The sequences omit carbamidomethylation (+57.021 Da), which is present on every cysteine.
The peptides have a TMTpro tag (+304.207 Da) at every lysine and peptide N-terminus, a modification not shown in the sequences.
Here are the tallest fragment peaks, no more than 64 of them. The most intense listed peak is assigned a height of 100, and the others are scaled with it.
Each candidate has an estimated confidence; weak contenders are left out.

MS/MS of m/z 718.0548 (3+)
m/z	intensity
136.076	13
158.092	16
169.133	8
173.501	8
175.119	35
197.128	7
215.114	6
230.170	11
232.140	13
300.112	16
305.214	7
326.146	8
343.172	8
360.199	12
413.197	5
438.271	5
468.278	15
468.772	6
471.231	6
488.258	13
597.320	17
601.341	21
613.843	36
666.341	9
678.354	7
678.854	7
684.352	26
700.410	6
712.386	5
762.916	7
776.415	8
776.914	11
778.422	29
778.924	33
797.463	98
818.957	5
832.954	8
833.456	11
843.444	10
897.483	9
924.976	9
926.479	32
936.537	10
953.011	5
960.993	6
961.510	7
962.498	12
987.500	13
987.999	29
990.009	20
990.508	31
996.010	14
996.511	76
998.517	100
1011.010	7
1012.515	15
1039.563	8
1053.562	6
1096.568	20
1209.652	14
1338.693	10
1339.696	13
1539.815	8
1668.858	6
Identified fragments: y1 at 175.119 | y2 at 232.140 | y3 at 360.199 | y4 at 488.258 | y5 at 601.341 | y6 at 700.410 | y7 at 797.463 | y10++ at 613.843 | y13++ at 778.422 | b1 at 468.278 | b2 at 597.320 | b3 at 684.352 | b5 at 926.479 | b6 at 1039.563 | b8++ at 678.354 | b10++ at 776.415 | b11++ at 832.954 | y1-NH3 at 158.092 | y2-NH3 at 215.114 | y3-NH3 at 343.172 | y4-NH3 at 471.231 | y8-NH3 at 936.537 | y8-NH3++ at 468.772 | y9-NH3 at 1096.568 | y10-NH3 at 1209.652 | b3-H2O at 666.341 | p-NH3+++ at 712.386 | int(PV-CO) at 169.133 | int(PV) at 197.128 | int(PVLQ) at 438.271 | Imm-Y at 136.076 | cleaved tag at 305.214 | b8++ 13C at 678.854 | b10++ 13C at 776.914 | y13++ 13C at 778.924 | b11++ 13C at 833.456
Proposed peptide: YESLELCRPVLQQGR
Confidence: 99%
Other candidates: none found
Formula: C87[13C]7H155N25[15N]2O28S
Calculated monoisotopic mass: 2151.1431 Da
Share of listed intensity explained: 56%
Bonds covered: 12 of 14
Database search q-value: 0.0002
Source protein: Clathrin heavy chain 1 (Cltc, P11442)
Taxon: Rattus norvegicus

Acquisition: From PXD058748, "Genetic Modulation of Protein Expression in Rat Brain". Source species: Rattus norvegicus. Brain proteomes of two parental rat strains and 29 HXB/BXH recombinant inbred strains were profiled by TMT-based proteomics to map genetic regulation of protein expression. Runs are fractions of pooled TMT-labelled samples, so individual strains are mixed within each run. Proteolysis was carried out with trypsin. Tandem mass spectra were obtained on Orbitrap Fusion by means of HCD fragmentation.